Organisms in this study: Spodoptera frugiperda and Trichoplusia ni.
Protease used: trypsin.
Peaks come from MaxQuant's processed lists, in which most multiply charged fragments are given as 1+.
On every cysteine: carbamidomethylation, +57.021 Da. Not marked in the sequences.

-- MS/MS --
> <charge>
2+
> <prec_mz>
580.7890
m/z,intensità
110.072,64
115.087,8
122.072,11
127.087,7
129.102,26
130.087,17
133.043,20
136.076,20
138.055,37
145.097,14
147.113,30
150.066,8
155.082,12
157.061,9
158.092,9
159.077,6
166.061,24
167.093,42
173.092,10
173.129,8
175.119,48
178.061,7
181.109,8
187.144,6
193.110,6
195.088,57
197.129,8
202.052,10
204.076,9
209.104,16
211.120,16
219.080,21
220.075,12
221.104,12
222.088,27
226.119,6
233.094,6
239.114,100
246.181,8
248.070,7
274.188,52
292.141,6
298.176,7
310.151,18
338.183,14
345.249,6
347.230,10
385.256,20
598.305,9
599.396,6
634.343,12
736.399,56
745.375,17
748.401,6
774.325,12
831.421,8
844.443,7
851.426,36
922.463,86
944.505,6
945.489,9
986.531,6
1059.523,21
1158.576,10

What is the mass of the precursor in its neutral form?
By the relation M = (m/z − 1.00728) × 2, M is 1159.563 Da.

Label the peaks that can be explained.
239.114: b2, 922.463: y8, 110.072: Imm-H, 736.399: y6, 274.188: y2, 175.119: y1, 851.426: y7, 1059.523: y9, 136.076: Imm-Y, 310.151: b3, 209.104: internal HA, 211.120: a2, 221.104: b2-H2O, 158.092: y1-NH3, 181.109: internal HA-CO, 292.141: b3-H2O

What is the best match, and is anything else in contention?
THADGYIEVR
Confidence: near certain, 99%